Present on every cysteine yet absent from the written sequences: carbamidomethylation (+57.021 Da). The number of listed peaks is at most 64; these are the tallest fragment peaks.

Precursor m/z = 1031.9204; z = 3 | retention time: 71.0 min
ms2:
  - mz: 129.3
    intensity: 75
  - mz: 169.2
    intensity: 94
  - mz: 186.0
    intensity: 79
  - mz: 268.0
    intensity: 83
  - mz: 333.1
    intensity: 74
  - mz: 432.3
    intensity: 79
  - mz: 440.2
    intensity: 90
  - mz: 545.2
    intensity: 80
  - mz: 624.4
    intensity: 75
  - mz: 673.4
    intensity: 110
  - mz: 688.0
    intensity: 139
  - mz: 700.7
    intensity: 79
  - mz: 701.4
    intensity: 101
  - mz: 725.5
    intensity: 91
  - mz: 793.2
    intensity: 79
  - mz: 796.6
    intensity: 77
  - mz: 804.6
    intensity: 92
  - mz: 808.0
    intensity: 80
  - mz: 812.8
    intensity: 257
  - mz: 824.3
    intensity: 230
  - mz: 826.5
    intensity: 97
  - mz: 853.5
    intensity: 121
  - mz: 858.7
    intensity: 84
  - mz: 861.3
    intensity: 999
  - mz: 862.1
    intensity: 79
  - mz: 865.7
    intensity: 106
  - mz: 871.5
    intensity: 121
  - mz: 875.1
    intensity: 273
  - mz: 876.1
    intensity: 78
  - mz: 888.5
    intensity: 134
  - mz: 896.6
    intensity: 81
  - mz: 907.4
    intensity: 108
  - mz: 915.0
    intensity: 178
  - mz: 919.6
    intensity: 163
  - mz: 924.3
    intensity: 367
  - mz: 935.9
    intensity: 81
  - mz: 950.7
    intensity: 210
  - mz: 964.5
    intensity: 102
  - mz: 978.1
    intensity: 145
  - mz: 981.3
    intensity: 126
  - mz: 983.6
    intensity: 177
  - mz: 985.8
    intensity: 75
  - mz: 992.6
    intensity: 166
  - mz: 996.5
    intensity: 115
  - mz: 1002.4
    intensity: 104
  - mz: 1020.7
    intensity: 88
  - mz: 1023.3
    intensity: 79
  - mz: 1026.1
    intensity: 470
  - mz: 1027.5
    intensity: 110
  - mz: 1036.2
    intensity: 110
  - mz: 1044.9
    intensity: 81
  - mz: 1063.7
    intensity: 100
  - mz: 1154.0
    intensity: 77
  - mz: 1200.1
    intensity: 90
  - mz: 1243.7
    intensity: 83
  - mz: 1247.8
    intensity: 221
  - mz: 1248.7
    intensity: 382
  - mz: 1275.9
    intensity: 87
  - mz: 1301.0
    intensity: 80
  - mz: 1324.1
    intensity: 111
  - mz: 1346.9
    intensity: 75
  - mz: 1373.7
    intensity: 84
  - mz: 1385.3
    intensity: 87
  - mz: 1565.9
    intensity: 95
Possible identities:
1. GQFVLNQPIKTLGLHTVPVTLHPEVEVK (prob. 0.90)
Mods: none
Elemental formula: C143H233N37O39
Calculated monoisotopic mass: 3092.7386 Da
Error: +0.2 ppm
Bonds covered: 12 of 27
Source protein: Large ribosomal subunit protein bL9 (rplI, A9W8G1)
Location: 112-139
Species: Methylorubrum extorquens
Identified fragments: 1026.1 [precursor-H2O^3+]; 924.3 [b(17)^2+]; 812.8 [y(22)^3+]; 824.3 [b(15)^2+]; 1247.8 [y(11)]; 950.7 [y(8)]; 915.0 [b(17)-H2O^2+]; 888.5 [y(24)^3+]; 907.4 [b(25)^3+]; 865.7 [b(16)-H2O^2+]; 1063.7 [b(20)-H2O^2+]; 545.2 [b(5)]; 432.3 [b(4)]; 793.2 [y(14)^2+]; 186.0 [b(2)]; 1154.0 [y(21)^2+]; 624.4 [y(11)^2+]; 1346.9 [y(12)]; 333.1 [b(3)]

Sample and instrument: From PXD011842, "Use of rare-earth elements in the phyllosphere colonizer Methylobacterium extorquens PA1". Sample organism: Methylorubrum extorquens PA1. Recorded for this sample: strain: PA1; material: bacterial cells. Digested with trypsin. Acquisition details: instrument Orbitrap Fusion, fragmentation HCD. Low-resolution MS/MS; allow 0.5 m/z on fragment masses.